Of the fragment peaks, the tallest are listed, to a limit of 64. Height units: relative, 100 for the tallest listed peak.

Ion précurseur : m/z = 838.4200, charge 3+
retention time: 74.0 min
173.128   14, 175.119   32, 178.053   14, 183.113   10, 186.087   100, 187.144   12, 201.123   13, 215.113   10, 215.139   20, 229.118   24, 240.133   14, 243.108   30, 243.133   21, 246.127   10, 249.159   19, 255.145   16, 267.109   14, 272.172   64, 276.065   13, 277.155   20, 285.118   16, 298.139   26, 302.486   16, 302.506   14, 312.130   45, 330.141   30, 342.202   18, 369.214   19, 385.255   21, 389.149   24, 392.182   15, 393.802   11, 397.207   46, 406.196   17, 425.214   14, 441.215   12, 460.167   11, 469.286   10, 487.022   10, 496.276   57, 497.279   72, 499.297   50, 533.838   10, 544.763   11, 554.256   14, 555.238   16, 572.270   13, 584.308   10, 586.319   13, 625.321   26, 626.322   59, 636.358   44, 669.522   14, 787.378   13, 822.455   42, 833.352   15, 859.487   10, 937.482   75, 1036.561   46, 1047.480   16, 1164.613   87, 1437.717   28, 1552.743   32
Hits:
1. [Carbamidomethyl]-GAGSLELYLDC[Carbamidomethyl]IQVDSVHNLPR | 75%
2. another sequence or form | 25%
Measured neutral mass: 2512.238 Da
Peak assignments: 173.128: SL-CO internal; 175.119: y1; 183.113: SL-H2O internal; 186.087: b2; 201.123: SL internal; 215.113: a3; 215.139: LE-CO internal; 229.118: LD internal; 243.108: b3; 243.133: LE internal; 249.159: LY-CO internal; 255.145: y2-NH3; 272.172: y2; 276.065: DC[Carbamidomethyl] internal; 277.155: LY internal; 312.130: b4-H2O; 330.141: b4; 385.255: y3; 389.149: LDC[Carbamidomethyl] internal; 392.182: YLD internal; 406.196: ELY internal; 425.214: b5-H2O; 499.297: y4; 554.256: b6-H2O; 572.270: b6; 636.358: y5; 822.455: y7; 937.482: y8; 1036.561: y9; 1164.613: y10; 1437.717: y12; 1552.743: y13

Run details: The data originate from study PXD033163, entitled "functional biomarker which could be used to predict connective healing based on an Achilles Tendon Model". Organism: Homo sapiens. Experimental condition: material: Achilles tendon biopsy; clinical group: acute Achilles tendon rupture; method: C18 nanoLC, Q Exactive HF, data-dependent HCD. Proteins were subjected to digestion with trypsin. Spectra were acquired by HCD fragmentation.